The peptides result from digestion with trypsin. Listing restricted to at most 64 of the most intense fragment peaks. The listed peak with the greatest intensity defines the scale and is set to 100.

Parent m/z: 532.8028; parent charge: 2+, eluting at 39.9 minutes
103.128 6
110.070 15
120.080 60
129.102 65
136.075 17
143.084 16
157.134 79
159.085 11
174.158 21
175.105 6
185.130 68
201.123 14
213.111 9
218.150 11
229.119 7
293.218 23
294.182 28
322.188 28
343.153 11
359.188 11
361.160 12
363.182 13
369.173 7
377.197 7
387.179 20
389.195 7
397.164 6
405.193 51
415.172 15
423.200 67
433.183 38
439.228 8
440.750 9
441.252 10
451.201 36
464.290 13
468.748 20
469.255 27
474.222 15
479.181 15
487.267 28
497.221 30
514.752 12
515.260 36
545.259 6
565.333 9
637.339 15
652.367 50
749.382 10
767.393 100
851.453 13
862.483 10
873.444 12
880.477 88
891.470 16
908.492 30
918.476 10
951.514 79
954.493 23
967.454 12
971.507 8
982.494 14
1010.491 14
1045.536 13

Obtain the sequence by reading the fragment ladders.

Charge 2+ and m/z 532.8028 put the neutral mass of the precursor at 1063.591 Da.

y-ion ladder, read starting at the C-terminus, from H2O plus a proton (19.018):
y2 294.182: +275.164 = tentatively F + K, order unknown
y4 464.290: +170.108 = tentatively A + V, or G + L/I, order unknown
y5 565.333: +101.043 = T
y6 652.367: +87.034 = S
y7 767.393: +115.026 = D
y8 880.477: +113.084 = L/I
y9 951.514: +71.037 = A
Step from the final y ion to the whole peptide (MH+): 113.08 = L/I

Combined: LALDST[gap 170.108][gap 275.164]. These steps give only the mass of each gap. Each L may be isoleucine.

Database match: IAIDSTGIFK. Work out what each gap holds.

170.108 Da is GI, whose residues add up to 170.106.
275.164 Da is FK, whose residues add up to 275.163.
Total: 1063.591 Da calculated, 1063.591 Da from the precursor.

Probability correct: 99%
Peak assignments: 120.080 imm(F) | 129.102 y1-18 | 157.134 a2 | 185.130 b2 | 294.182 y2 | 464.290 y4 | 565.333 y5 | 652.367 y6 | 749.382 y7-18 | 767.393 y7 | 880.477 y8 | 951.514 y9